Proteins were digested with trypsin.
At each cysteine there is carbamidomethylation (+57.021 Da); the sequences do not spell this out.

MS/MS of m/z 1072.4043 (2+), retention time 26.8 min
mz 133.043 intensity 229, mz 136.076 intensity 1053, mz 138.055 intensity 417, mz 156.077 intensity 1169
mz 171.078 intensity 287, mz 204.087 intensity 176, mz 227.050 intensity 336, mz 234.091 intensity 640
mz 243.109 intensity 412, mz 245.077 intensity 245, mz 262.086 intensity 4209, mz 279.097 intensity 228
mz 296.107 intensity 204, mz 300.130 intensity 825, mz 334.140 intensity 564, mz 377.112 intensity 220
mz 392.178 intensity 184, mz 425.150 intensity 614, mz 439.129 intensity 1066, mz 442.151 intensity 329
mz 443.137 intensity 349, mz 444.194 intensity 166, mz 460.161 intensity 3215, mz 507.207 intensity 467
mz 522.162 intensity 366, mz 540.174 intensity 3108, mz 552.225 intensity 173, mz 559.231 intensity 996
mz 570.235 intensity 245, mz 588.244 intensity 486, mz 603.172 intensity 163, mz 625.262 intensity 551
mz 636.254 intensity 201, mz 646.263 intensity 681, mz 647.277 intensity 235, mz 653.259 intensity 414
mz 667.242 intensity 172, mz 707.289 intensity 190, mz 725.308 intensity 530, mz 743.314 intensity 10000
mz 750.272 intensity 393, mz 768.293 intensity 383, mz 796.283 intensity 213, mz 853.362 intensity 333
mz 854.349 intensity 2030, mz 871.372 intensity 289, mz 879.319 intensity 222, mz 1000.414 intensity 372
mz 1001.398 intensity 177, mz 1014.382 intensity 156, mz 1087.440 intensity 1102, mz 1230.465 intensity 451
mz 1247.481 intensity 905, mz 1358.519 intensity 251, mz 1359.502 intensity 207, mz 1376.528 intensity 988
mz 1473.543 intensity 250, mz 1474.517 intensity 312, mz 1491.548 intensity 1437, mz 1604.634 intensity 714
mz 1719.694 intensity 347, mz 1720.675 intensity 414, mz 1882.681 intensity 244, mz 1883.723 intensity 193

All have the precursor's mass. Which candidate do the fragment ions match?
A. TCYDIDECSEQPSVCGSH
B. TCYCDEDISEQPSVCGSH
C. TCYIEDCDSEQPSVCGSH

A fits best. Match counts for b and y ions: 19 for A, 12 for B and 12 for C.

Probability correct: 99%
Ions assigned:
m/z 156.077: y1
m/z 243.109: y2
m/z 300.130: y3
m/z 460.161: y4
m/z 559.231: y5
m/z 646.263: y6
m/z 743.314: y7
m/z 871.372: y8
m/z 1000.414: y9
m/z 1087.440: y10
m/z 1247.481: y11
m/z 1376.528: y12
m/z 1491.548: y13
m/z 1604.634: y14
m/z 262.086: b2
m/z 425.150: b3
m/z 540.174: b4
m/z 653.259: b5
m/z 768.293: b6
m/z 442.151: y4-H2O
m/z 725.308: y7-H2O
m/z 853.362: y8-H2O
m/z 854.349: y8-NH3
m/z 1230.465: y11-NH3
m/z 1358.519: y12-H2O
m/z 1359.502: y12-NH3
m/z 1473.543: y13-H2O
m/z 1474.517: y13-NH3
m/z 522.162: b4-H2O
m/z 750.272: b6-H2O
m/z 879.319: b7-H2O
m/z 234.091: a2
m/z 625.262: a5
m/z 245.077: internal DE
m/z 279.097: internal YD
m/z 377.112: internal ECS
m/z 439.129: internal CYD
m/z 444.194: internal PSVC
m/z 507.207: internal YDID
m/z 588.244: internal PSVCGS
m/z 133.043: imm C(cam)
m/z 136.076: imm Y